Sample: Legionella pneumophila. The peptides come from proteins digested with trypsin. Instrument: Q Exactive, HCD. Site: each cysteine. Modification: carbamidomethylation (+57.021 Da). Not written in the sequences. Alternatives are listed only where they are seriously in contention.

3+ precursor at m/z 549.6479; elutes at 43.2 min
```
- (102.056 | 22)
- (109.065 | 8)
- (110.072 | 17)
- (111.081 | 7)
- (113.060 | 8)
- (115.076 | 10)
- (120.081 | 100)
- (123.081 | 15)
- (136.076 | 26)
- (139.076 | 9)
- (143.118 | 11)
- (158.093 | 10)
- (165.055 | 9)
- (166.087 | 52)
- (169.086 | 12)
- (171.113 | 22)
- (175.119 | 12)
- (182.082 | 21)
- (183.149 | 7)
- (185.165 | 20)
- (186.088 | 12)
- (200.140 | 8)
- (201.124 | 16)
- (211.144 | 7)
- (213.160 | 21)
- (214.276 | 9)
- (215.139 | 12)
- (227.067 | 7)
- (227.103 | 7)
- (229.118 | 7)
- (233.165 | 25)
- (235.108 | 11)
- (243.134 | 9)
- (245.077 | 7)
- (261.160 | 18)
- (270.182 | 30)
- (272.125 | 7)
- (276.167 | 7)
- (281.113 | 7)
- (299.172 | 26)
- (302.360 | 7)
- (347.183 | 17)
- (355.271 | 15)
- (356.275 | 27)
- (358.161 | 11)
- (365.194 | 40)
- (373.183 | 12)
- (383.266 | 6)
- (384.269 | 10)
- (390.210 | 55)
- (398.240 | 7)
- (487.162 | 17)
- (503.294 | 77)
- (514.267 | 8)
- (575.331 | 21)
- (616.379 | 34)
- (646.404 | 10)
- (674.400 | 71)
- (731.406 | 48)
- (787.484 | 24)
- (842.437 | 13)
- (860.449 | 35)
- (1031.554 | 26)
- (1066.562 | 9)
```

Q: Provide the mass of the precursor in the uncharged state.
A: A neutral mass of 1645.922 Da follows from (m/z − 1.00728) × 3.

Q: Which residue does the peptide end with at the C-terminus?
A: Arginine, i.e. R.

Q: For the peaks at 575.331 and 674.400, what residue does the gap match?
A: The spacing of 99.069 matches valine (V), whose residue mass is 99.068.

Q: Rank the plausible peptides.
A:
1. NIHPLVIEDLLNTR (high, 99%)

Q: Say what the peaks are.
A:
* 102.056 = imm(E)
* 110.072 = imm(H)
* 158.093 = y1-17
* 175.119 = y1
* 183.149 = internal PL-28
* 185.165 = internal LV-28
* 200.140 = a2
* 201.124 = internal DL-28
* 211.144 = internal PL
* 213.160 = internal LV
* 215.139 = internal IE-28
* 227.067 = internal ED-18
* 229.118 = internal DL
* 243.134 = internal IE
* 245.077 = internal ED
* 276.167 = y2
* 347.183 = b3-18
* 358.161 = internal IED
* 365.194 = b3
* 373.183 = y3-17
* 390.210 = y3
* 503.294 = y4
* 575.331 = b5
* 616.379 = y5
* 646.404 = a6
* 674.400 = b6
* 731.406 = y6
* 787.484 = b7
* 842.437 = y7-18
* 860.449 = y7
* 1031.554 = b9

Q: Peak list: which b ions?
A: b3, b5, b6, b7 and b9.

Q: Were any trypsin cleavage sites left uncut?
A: None present.